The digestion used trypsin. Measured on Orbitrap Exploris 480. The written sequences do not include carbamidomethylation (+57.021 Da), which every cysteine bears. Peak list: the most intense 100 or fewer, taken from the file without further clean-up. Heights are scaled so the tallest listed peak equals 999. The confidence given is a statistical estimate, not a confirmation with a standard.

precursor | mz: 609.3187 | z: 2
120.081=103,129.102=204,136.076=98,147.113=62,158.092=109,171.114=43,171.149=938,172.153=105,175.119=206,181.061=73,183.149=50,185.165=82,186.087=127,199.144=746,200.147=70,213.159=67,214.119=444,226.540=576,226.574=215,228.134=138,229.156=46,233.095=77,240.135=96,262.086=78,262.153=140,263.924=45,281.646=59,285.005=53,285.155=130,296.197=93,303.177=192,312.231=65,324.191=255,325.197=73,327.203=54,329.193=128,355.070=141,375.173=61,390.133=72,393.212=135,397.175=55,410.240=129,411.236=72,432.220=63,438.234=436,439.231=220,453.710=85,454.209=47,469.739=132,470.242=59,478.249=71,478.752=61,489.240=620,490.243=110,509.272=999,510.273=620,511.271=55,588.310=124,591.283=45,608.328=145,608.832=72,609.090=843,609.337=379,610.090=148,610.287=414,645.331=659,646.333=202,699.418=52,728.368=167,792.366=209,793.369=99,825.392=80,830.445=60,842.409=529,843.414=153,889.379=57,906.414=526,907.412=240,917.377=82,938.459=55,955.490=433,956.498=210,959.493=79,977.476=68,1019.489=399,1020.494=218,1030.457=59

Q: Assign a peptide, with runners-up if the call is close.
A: VVINM[+15.9949]GVGEGAR
Confidence: 99%

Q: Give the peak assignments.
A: 158.092 [y1-NH3]; 171.149 [a2]; 172.153 [a2 13C]; 175.119 [y1]; 199.144 [b2]; 200.147 [b2 13C]; 214.119 [internal GVG]; 303.177 [y3]; 312.231 [b3]; 327.203 [internal VIN]; 432.220 [y4]; 453.710 [y9 2+]; 454.209 [y9 2+ 13C]; 489.240 [y5]; 490.243 [y5 13C]; 588.310 [y6]; 645.331 [y7]; 646.333 [y7 13C]; 728.368 [y8-CH4SO]; 792.366 [y8]; 793.369 [y8 13C]; 842.409 [y9-CH4SO]; 843.414 [y9-CH4SO 13C]; 889.379 [y9-NH3]; 906.414 [y9]; 907.412 [y9 13C]; 955.490 [y10-CH4SO]; 956.498 [y10-CH4SO 13C]; 1019.489 [y10]; 1020.494 [y10 13C]

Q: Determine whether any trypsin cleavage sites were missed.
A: No missed cleavages.

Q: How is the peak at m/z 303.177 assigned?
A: m/z: 303.177 | Ion: y3 | Description: the last 3 residues (GAR), charge 1+

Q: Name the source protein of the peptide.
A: Large ribosomal subunit protein uL5 (rplE, H9UD85), residues 38 to 49.

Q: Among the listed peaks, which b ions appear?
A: b2 and b3.